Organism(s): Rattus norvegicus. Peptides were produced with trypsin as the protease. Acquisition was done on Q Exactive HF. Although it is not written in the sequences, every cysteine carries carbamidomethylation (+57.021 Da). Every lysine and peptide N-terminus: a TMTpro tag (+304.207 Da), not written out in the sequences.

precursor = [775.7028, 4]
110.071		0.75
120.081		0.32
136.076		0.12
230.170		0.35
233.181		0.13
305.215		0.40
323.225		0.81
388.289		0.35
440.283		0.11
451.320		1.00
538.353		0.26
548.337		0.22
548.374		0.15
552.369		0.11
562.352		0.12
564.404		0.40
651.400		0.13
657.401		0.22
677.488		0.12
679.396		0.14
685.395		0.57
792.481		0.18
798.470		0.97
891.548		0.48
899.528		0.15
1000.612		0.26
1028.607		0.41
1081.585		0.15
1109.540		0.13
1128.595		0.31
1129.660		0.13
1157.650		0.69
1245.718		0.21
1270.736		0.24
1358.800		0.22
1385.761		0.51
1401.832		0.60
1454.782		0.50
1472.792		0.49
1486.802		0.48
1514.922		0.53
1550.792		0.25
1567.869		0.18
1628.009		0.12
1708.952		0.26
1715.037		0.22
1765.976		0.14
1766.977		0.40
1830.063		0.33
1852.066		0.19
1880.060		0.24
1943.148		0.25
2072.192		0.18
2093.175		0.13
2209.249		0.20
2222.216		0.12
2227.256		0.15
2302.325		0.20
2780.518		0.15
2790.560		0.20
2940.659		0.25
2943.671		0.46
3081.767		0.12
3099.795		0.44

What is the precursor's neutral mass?
Result 3098.782 Da; calc: (m/z − 1.00728) × 4.

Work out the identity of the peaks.
  451.320 y1
  538.353 y2
  798.470 y4
  1401.832 y7
  1514.922 y8
  1628.009 y9
  1715.037 y10
  1830.063 y11
  1943.148 y12
  2072.192 y13
  2209.249 y14
  679.396 b4
  792.481 b5
  891.548 b6
  1028.607 b7
  1157.650 b8
  1270.736 b9
  1385.761 b10
  1472.792 b11
  2302.325 b16
  1245.718 y17-H2O++
  1454.782 b11-H2O
  1567.869 b12-H2O
  651.400 a4
  1000.612 a7
  1129.660 a8
  3099.795 precursor
  110.071 Imm-H
  136.076 Imm-Y
  305.215 tag ion

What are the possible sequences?
LSSSIVHEIDSILGNKPYSK - 99%

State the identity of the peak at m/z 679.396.
Ion: b4. m/z: 679.396. Corresponds to the first 4 residues (LSSS), charge 1+.

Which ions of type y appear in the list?
y1, y2, y4, y7, y8, y9, y10, y11, y12, y13 and y14.

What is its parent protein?
Voltage-gated potassium channel subunit beta-2 (Kcnab2, P62483), residues 343 to 362.